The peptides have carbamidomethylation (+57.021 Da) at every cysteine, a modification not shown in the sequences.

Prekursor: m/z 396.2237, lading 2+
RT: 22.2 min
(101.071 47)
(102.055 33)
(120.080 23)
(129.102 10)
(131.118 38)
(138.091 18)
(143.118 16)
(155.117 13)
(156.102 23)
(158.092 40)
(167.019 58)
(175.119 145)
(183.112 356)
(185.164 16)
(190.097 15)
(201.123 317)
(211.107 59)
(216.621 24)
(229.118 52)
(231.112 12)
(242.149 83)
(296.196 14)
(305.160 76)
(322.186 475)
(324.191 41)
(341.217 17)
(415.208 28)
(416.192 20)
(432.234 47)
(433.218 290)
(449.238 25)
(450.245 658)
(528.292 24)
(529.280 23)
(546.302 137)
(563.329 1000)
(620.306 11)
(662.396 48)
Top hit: VELGAFR [uncertain, 45%] or EVLGAFR [uncertain, 45%]
The peaks leave doubt about the order of one residue pair.
Marked peaks (best match): 175.119 (y1), 322.186 (y2), 450.245 (y4), 563.329 (y5), 229.118 (b2), 158.092 (y1-NH3), 305.160 (y2-NH3), 432.234 (y4-H2O), 433.218 (y4-NH3), 546.302 (y5-NH3), 211.107 (b2-H2O), 324.191 (b3-H2O), 201.123 (a2), 242.149 (int LGA), 102.055 (imm(E)), 120.080 (imm(F))

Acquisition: Sample: Acanthamoeba castellanii str. Neff. Recorded for this sample: strain: Neff; material: purified mature cyst walls. Peptides were generated by digestion with trypsin.